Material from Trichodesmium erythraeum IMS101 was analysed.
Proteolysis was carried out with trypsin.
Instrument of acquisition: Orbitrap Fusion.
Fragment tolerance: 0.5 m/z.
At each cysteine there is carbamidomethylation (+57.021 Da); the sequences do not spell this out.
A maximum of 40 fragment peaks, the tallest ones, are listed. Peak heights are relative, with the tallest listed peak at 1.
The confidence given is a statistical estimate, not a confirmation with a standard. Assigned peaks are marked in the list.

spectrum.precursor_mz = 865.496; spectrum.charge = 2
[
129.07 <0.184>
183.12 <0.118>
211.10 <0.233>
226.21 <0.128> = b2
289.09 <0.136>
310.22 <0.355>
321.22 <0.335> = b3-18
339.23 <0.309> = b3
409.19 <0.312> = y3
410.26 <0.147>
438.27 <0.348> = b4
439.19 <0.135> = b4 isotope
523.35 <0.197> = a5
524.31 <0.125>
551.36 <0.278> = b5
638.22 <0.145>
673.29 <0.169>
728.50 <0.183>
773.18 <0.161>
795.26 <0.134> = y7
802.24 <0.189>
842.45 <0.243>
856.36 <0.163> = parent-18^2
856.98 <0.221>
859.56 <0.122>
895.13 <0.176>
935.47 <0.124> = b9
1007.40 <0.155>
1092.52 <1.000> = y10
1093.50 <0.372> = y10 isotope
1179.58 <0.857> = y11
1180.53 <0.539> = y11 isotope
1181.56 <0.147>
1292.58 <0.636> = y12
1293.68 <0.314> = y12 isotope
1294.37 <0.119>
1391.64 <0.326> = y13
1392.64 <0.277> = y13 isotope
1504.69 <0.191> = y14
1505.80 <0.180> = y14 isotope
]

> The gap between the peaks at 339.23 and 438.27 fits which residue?
Gap of 99.04 observed, consistent with residue mass 99.07 for valine (V).

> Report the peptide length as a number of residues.
A total of 16 residues.

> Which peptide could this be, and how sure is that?
  KPIVISPSILSADFSR 99%